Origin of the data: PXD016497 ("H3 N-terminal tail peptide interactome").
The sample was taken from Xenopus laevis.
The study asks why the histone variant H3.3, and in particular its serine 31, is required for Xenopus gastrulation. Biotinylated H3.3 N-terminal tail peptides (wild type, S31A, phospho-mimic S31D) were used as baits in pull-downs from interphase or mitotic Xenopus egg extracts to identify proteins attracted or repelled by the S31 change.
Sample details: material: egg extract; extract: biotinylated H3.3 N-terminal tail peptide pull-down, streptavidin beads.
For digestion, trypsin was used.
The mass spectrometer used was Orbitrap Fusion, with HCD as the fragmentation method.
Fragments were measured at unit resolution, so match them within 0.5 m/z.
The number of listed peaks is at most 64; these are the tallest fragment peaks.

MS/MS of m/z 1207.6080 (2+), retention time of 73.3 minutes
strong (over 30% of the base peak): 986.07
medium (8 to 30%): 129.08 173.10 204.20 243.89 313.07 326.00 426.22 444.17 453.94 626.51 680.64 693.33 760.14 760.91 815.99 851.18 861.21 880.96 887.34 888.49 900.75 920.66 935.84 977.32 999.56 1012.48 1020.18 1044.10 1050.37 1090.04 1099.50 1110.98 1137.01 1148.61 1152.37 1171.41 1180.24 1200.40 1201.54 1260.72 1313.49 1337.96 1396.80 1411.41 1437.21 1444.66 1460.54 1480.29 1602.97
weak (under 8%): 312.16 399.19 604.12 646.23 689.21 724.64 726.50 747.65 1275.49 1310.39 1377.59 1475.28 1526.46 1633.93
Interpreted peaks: 760.14: y6+, 888.49: y7+ +K, 1201.54: y10+ +SLL, 1444.66: y12+ +DQ, 880.96: y16++, 986.07: y18++ +PI, 1050.37: y20++ +GA, 444.17: b5+, 129.08: y1-H2O+, 426.22: b5-H2O+, 693.33: b8-H2O+, 173.10: a2+
Hits:
  SLDGAPIGGTTDQSLLKDYTYAK, probability 0.90
Modifications: none; Formula: C106H168N26O38; Precursor mass error: +0.1 ppm; Explained intensity: 31%; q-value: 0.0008; Measured neutral mass: 2413.201 Da; Residues the ladder does not order: S1-D3, G4-A5, P6-I7, G8-T11, D12-Q13, S14-L16, D18-K23